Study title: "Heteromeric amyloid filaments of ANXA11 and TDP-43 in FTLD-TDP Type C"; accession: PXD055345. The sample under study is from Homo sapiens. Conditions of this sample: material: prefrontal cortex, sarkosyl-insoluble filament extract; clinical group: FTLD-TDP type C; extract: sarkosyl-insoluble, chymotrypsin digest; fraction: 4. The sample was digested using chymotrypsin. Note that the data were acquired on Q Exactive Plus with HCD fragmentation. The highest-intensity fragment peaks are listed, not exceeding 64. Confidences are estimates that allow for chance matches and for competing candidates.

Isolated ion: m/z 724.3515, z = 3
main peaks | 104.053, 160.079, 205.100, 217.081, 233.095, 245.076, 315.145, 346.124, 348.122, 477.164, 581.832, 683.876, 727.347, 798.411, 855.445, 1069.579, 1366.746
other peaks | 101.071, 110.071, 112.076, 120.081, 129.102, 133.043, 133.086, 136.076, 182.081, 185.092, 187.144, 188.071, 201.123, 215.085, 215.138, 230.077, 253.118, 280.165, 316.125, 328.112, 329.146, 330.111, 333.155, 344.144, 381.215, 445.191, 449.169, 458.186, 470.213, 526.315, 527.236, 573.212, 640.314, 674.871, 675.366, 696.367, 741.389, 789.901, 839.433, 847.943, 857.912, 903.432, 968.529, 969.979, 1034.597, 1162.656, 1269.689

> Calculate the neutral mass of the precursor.
2170.033 Da, found by subtracting 1.00728 from the m/z and multiplying the difference by 3.

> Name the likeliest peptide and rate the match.
MTDEVNDPSLTIKSIGHQW
Reliability: confident

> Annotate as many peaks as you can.
683.876 (y(12) 2+); 104.053 (imm M); 245.076 (int. DE); 233.095 (b(2)); 346.124 (int. TDE); 1366.746 (y(12)); 217.081 (int. TD); 798.411 (y(14) 2+); 477.164 (b(4)); 315.145 (y(2)-H2O); 348.122 (b(3)); 855.445 (y(7)); 1069.579 (y(9)); 727.347 (y(6)); 333.155 (y(2)); 527.236 (y(4)); 316.125 (y(2)-NH3); 330.111 (b(3)-H2O); 847.943 (y(15) 2+); 344.144 (int. DEV); 329.146 (int. VND); 675.366 (y(12)-NH3 2+); 969.979 (y(17) 2+); 741.389 (y(13) 2+); 968.529 (y(8)); 445.191 (int. TDEV); 215.085 (b(2)-H2O); 789.901 (y(14)-NH3 2+); 187.144 (int. LT-CO); 230.077 (int. ND); 110.071 (imm H); 470.213 (y(3)); 185.092 (int. PS); 449.169 (a(4)); 674.871 (y(12)-H2O 2+); 215.138 (int. LT); 101.071 (imm Q); 201.123 (int. SL); 1269.689 (y(11)); 328.112 (int. TDE-H2O); 640.314 (y(5)); 839.433 (y(15)-NH3 2+); 458.186 (int. DEVN)

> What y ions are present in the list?
y2, y3, y4, y5, y6, y7, y8, y9, y11, y12, y13, y14, y15 and y17.

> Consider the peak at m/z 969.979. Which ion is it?
m/z 969.979 is due to y(17) 2+, that is, the last 17 residues (DEVNDPSLTIKSIGHQW), charge 2+.

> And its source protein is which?
Cytochrome c oxidase subunit 2 (MT-CO2, P00403), residues 86 to 104.